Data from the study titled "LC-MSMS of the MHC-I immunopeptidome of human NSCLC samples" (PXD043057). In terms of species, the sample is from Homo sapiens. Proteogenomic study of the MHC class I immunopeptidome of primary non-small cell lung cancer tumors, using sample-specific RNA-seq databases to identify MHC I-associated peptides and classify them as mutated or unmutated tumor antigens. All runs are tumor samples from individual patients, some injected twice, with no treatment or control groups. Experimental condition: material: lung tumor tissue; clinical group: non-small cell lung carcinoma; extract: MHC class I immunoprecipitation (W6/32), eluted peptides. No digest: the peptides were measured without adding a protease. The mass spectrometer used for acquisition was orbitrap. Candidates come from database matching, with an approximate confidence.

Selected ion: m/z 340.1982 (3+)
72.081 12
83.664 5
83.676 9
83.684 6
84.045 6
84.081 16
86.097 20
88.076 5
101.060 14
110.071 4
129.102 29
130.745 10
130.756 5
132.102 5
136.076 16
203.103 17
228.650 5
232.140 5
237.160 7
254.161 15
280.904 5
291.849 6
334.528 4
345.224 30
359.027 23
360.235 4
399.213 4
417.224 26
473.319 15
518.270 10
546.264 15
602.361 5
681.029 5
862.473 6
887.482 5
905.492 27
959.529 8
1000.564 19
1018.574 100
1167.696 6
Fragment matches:
132.102	y1 +L
345.224	y3 +GR
473.319	y4 +K
237.160	y4 2+
602.361	y5 +E
862.473	y7 +PY
254.161	b2 +RP
417.224	b3 +Y
546.264	b4 +E
887.482	b7 +KGR
228.650	y4-NH3 2+
399.213	b3-H2O
518.270	a4
1018.574	p
84.045	imm. E-H2O
84.081	imm. K-NH3
86.097	imm. L/I
136.076	imm. Y
Best hit: RPYEKGRL (very strong, 99%)
Modified residues: none
Formula: C45H75N15O12
Theoretical neutral mass: 1017.5720 Da
Bond coverage: 6 of 7
Species: Homo sapiens
Observed mass: 1017.573 Da